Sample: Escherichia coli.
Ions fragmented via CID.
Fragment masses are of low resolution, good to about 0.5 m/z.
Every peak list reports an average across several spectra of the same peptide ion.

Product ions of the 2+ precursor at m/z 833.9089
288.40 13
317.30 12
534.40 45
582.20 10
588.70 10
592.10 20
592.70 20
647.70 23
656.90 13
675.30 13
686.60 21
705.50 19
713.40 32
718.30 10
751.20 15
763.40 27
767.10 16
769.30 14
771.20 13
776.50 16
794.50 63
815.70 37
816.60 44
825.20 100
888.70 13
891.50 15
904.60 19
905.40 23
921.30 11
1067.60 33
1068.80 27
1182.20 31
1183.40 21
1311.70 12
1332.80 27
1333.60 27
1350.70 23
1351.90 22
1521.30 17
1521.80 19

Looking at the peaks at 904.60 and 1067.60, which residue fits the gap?
The gap equals 163.00 and corresponds to tyrosine (Y), which has a residue mass of 163.06.

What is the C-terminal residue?
It is lysine (K).

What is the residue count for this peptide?
Residues: 15.

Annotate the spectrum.
y3 +GLK	317.30
y7	776.50
y9 +AG	904.60
y10 +Y	1067.60
y10++	534.40
y11++ +D	592.10
y12 +E	1311.70
b6	763.40
b8 +AG	891.50
b12	1350.70
b5-H2O	582.20
p-H2O++	825.20

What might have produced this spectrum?
EILEDYAGGMRDGLK, probability 0.99